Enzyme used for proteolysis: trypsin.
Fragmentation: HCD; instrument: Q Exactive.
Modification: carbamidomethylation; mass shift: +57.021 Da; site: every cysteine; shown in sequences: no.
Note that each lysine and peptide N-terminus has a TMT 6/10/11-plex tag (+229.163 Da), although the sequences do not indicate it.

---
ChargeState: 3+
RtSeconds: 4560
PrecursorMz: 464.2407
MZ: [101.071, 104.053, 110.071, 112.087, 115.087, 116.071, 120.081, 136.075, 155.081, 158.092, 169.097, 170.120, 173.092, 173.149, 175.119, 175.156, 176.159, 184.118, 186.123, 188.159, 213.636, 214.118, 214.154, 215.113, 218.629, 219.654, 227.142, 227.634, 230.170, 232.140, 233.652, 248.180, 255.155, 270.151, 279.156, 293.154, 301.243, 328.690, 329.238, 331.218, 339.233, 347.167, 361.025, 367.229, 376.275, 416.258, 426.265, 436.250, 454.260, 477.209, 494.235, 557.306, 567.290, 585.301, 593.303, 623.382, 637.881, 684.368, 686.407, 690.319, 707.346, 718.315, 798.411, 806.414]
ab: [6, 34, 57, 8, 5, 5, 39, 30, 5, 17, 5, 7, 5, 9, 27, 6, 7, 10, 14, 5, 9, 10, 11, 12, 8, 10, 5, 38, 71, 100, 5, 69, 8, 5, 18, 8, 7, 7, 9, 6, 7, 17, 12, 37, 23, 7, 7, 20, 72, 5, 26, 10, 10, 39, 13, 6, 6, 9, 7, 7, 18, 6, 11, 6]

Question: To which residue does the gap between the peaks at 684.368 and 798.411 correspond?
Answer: It works out to 114.043, which fits asparagine (N) (residue mass 114.043).

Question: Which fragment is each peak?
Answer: 104.053 imm. M, 110.071 imm. H, 112.087 imm. R-NH3, 120.081 imm. F, 158.092 y1-NH3, 175.119 y1, 184.118 b1^2+, 186.123 int. VN-CO, 214.118 int. VN, 215.113 y2-NH3, 218.629 b2-H2O^2+, 227.634 b2^2+, 230.170 whole tag, 232.140 y2, 293.154 b3^2+, 339.233 a1, 347.167 y3, 367.229 b1, 426.265 a2, 436.250 b2-H2O, 454.260 b2, 477.209 y4-NH3, 494.235 y4, 557.306 a3, 567.290 b3-H2O, 585.301 b3, 593.303 y5, 684.368 b4, 690.319 y6-NH3, 707.346 y6, 798.411 b5, 806.414 y7

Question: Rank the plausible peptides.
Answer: HSMVNVFDGR, high, 99%